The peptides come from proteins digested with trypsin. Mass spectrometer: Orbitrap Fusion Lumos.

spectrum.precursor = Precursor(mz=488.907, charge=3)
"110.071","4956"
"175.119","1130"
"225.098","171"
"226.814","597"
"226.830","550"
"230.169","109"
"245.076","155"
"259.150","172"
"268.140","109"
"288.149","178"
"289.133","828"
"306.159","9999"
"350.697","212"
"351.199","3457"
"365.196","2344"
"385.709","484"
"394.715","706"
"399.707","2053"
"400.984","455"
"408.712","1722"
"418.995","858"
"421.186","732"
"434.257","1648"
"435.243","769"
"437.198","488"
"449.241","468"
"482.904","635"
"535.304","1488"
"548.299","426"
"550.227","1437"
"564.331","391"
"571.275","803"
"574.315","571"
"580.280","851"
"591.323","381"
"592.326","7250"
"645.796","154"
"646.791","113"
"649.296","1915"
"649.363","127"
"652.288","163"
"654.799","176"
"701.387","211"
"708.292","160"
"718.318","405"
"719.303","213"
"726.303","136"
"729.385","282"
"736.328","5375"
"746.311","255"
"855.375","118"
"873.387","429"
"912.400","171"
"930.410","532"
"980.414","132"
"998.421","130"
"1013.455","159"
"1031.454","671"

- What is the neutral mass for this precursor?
  1463.699 Da, calculated as (m/z − 1.00728) × 3.

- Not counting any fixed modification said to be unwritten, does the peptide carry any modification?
  Yes. To report: a TMTpro tag on the N-terminus.

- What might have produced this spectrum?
  (tmtpro)-ETGHSVEDMR [0.99]

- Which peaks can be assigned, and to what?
  H immonium 110.071
y1 175.119
internal-HS 225.098
internal-ED 245.076
y2-H2O 288.149
y2-NH3 289.133
y2 306.159
b4 2+ 365.196
b5-H2O 2+ 399.707
b5 2+ 408.712
y3 421.186
b1 434.257
y7 2+ 437.198
b6-H2O 2+ 449.241
parent-H2O 3+ 482.904
b2 535.304
y4 550.227
a3 564.331
b8-H2O 2+ 571.275
b3-H2O 574.315
b8 2+ 580.280
b3 592.326
b9 2+ 645.796
y5 649.296
a4 701.387
y6-H2O 718.318
y6-NH3 719.303
b4 729.385
y6 736.328
y7-H2O 855.375
y7 873.387
y8-H2O 912.400
y8 930.410
y9 1031.454

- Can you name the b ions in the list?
  b1, b2, b3, b4, b5, b8 and b9.